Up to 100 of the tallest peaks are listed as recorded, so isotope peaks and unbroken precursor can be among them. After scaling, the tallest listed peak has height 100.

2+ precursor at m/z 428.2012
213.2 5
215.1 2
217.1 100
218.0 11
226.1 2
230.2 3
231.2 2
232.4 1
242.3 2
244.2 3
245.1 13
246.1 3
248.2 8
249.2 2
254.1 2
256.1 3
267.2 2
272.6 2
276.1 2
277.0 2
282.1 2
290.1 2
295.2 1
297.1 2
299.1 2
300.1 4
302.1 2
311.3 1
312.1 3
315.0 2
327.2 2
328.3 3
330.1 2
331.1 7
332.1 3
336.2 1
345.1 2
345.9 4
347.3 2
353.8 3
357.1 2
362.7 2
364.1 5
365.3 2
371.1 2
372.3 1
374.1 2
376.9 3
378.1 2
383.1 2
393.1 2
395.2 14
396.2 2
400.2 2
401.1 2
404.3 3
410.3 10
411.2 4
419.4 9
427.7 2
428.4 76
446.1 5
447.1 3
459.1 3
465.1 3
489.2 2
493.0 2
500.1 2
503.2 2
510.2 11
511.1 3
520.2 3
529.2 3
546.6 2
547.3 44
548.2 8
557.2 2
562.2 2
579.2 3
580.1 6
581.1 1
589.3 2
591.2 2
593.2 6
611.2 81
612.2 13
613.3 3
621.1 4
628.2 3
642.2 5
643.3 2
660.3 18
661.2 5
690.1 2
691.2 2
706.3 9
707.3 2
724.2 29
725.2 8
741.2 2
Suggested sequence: MLTDM(ox)TK
Probability: 99%
Modifications: oxidation on M5 | Chemical formula: C34H62N8O13S2 | Mass error: +0.1 ppm | Bond coverage: 5 of 6 | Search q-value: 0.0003 | Protein match: Aerobic glycerol-3-phosphate dehydrogenase (glpD, P18158) | Protein positions: 14-20 | Species: Bacillus subtilis | Observed mass: 854.388 Da
Fragment assignments: {"248.2": "y2", "395.2": "y3", "510.2": "y4", "611.2": "y5", "724.2": "y6", "245.1": "b2", "593.2": "y5-H2O", "706.3": "y6-H2O", "217.1": "a2", "419.4": "prec-H2O(2+)", "396.2": "y3 isotope", "511.1": "y4 isotope", "612.2": "y5 isotope", "725.2": "y6 isotope"}

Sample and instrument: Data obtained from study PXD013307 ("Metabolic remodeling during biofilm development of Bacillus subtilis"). The sample comes from Bacillus subtilis subsp. subtilis NCIB 3610 = ATCC 6051 = DSM 10. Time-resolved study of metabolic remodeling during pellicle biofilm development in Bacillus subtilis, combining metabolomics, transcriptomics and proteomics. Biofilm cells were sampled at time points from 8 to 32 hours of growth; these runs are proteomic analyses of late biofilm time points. Experimental condition: strain: NCIB 3610; material: pellicle biofilm cells; time: 28 h. The protease used was trypsin. Peptide fragmentation: HCD. Fragments were measured at unit resolution, so match them within 0.5 m/z.